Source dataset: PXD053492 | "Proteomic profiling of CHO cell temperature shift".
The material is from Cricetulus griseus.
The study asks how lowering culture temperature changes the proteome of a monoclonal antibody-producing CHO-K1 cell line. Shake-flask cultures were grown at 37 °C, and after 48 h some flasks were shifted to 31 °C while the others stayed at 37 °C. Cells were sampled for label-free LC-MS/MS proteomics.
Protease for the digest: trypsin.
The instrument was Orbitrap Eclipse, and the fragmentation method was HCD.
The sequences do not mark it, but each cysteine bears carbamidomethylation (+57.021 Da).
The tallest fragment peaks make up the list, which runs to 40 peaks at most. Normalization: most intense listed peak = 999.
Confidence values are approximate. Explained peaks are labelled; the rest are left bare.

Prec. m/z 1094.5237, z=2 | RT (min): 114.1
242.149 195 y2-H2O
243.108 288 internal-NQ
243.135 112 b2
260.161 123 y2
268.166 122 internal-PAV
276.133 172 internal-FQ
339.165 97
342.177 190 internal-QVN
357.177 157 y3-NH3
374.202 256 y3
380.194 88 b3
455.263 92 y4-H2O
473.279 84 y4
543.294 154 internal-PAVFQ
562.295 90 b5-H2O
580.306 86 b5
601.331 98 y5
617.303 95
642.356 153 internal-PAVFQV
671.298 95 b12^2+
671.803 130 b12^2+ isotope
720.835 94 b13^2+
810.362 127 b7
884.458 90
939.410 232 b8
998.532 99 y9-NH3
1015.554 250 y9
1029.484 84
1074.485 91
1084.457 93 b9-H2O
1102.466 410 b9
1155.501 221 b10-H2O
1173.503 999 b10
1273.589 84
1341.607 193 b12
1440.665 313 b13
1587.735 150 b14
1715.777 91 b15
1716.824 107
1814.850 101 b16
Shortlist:
#1 ELHSIDDEYAPAVFQVNQL (confidence 99%)
Mods: none
Theoretical neutral mass: 2187.0484 Da
Precursor mass error: -7.1 ppm
Matched intensity: 90%
Bonds covered: 13 of 18
Species: Cricetulus griseus
Cleavage: one end was not made by the enzyme